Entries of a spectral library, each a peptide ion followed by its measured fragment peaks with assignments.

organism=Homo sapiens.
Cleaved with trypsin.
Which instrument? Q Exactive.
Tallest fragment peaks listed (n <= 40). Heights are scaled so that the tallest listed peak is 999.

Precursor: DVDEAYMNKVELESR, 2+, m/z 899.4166
129.104=86
136.075=113 (Y immonium)
168.028=93
175.118=209 (y1)
187.108=582 (a2)
196.500=94
215.103=232 (b2)
243.146=127 (internal NK)
245.076=450 (internal DE)
262.151=999 (y2)
309.864=94
316.112=697 (internal DEA)
330.128=493 (b3)
347.413=102
438.429=94
459.173=226 (b4)
504.277=136 (y4)
530.210=194 (b5)
633.319=637 (y5)
634.719=120
634.818=383 (y10++)
670.335=118 (y11++)
726.359=122
732.389=587 (y6)
734.853=122 (y12++)
792.370=128 (y13++)
792.873=185 (y13++ iso1)
841.893=125 (y14++)
842.416=121
860.480=436 (y7)
861.473=145
890.912=151 (precursor-NH3++)
974.522=658 (y8)
1105.563=979 (y9)
1107.541=153
1268.635=870 (y10)
1339.660=185 (y11)
Estimated confidence: firm, 99%

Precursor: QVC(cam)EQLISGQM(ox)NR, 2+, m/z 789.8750
133.044=418 (C(cam) immonium)
171.077=95
175.119=114 (y1)
182.129=270
183.113=368
199.071=128
200.140=761 (a2)
210.125=261 (b2-H2O)
228.134=215 (b2)
289.164=101 (y2)
290.081=349 (internal C(cam)E)
371.140=402 (b3-NH3)
388.165=126 (b3)
409.175=101
418.139=416 (internal C(cam)EQ)
500.184=239 (b4-NH3)
517.208=87 (b4)
531.225=93 (internal C(cam)EQL)
557.285=143
621.278=374 (y5)
622.274=94
628.243=259 (b5-NH3)
644.311=543 (y6-CH4SO)
662.294=102
708.316=999 (y6)
740.354=146
741.326=364 (b6-NH3)
748.868=472
757.396=439 (y7-CH4SO)
780.870=381 (precursor-H2O++)
781.371=610 (precursor-NH3++)
821.394=845 (y7)
842.507=226
870.497=117
934.480=312 (y8)
998.540=144 (y9-CH4SO)
1062.530=108 (y9)
1191.597=84 (y10)
1287.618=270 (y11-CH4SO)
1351.619=321 (y11)
Estimated confidence: firm, 99%

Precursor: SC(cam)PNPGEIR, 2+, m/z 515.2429
71.530=47
72.081=75
81.659=62
84.045=54 (E-H2O immonium)
84.082=63
86.097=245 (L/I immonium)
97.398=88
105.066=999
110.071=56
110.467=45
129.102=57
131.081=49
142.246=46
143.117=54
148.836=55
175.118=51 (y1)
185.164=199
211.974=50
212.103=246 (internal PN)
213.032=242
215.138=55
220.074=200 (a2)
230.641=55
248.069=316 (b2)
266.620=47
288.203=94 (y2)
347.471=56
391.712=89 (y7++)
393.711=78
453.939=58
469.464=46
532.255=53
571.320=652 (y5)
685.360=71 (y6)
782.289=63
782.415=884 (y7)
819.378=94
999.236=59
Estimated confidence: firm, 99%